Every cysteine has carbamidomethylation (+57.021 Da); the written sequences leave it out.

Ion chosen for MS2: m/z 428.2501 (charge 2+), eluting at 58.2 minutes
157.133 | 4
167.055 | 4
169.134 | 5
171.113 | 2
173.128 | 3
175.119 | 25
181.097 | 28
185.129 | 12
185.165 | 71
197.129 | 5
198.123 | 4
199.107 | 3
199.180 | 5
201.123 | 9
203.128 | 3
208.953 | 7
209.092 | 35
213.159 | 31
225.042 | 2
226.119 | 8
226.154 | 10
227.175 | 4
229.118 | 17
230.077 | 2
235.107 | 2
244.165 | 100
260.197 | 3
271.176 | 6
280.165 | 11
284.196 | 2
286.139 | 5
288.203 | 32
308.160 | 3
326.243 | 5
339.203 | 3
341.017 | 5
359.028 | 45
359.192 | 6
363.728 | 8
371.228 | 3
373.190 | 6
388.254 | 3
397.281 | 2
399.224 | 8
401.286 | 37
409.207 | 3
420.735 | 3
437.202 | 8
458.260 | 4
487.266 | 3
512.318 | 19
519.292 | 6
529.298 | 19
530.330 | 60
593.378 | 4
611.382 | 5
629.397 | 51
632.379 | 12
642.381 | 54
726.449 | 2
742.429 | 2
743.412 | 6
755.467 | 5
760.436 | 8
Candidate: EPVEILR
Reliability: 99%
Modifications: none | Molecular formula: C38H66N10O12 | Error: -0.6 ppm | Matched intensity: 34% | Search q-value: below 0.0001 | Taxon: Aquifex aeolicus | Observed mass: 854.486 Da | Residues whose order the peaks leave open: none
Peak assignments: 175.119 y(1) | 199.107 a(2) | 209.092 b(2)-H2O | 271.176 y(2)-NH3 | 288.203 y(2) | 308.160 b(3)-H2O | 363.728 y(6)^2 | 401.286 y(3) | 437.202 b(4)-H2O | 512.318 y(4)-H2O | 530.330 y(4) | 611.382 y(5)-H2O | 629.397 y(5) | 726.449 y(6)
Likely interfering peptide: VIIAVDPK (2+), giving 213.159 b(2) | 244.165 y(2) | 326.243 b(3) | 359.192 y(3) | 397.281 b(4) | 458.260 y(4) | 529.298 y(5) | 642.381 y(6) | 755.467 y(7)

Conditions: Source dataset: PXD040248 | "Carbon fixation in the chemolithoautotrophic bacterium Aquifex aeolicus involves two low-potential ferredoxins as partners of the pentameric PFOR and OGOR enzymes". The material is from Aquifex aeolicus. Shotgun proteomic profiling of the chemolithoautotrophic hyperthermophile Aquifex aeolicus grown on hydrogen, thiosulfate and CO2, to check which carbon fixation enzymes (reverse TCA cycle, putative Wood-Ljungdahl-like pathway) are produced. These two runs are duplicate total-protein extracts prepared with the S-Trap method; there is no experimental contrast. Sample conditions: strain: VF5; material: cells; medium: SME mineral medium with thiosulfate under H2/CO2; time: late exponential phase; extract: total protein extract (5% SDS), S-Trap digestion. The peptides come from proteins digested with trypsin. Mass spectrometer Q Exactive, fragmentation HCD.